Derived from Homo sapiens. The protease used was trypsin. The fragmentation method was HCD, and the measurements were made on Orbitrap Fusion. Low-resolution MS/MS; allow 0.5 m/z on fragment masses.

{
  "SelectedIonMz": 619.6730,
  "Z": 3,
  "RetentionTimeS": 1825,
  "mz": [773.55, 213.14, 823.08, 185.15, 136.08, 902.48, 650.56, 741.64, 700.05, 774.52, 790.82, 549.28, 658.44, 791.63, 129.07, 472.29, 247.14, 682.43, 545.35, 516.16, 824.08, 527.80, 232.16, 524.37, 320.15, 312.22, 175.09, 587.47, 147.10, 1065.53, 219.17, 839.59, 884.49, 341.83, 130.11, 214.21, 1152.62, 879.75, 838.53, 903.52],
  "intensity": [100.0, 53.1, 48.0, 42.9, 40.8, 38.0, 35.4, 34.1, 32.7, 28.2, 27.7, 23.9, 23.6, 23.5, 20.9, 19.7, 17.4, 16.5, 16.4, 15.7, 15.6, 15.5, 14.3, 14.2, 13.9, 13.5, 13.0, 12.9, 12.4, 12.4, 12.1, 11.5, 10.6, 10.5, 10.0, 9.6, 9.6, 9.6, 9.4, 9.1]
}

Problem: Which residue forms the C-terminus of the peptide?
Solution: It is lysine (K).

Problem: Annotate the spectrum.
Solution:
* 147.10 = y1
* 545.35 = y6
* 682.43 = y7
* 341.83 = y7(2+)
* 838.53 = y9
* 1152.62 = y12
* 650.56 = y13(2+)
* 700.05 = y14(2+)
* 773.55 = y15(2+)
* 516.16 = y15(3+)
* 823.08 = y16(2+)
* 549.28 = y16(3+)
* 879.75 = y17(2+)
* 213.14 = b2
* 312.22 = b3
* 129.07 = y1-H2O
* 185.15 = a2

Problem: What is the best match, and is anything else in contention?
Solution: VLVFVM(+15.99)GKEGVHGGGLNK [99%]

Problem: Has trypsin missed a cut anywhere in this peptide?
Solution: It contains 1, located after K8.

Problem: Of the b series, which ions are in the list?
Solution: b2 and b3.

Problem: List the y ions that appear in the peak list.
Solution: y1, y6, y7, y9, y12, y13, y14, y15, y16 and y17.

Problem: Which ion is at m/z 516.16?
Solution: The identity of the m/z 516.16 peak is y15(3+): the last 15 residues (FVMGKEGVHGGGLNK), charge 3+.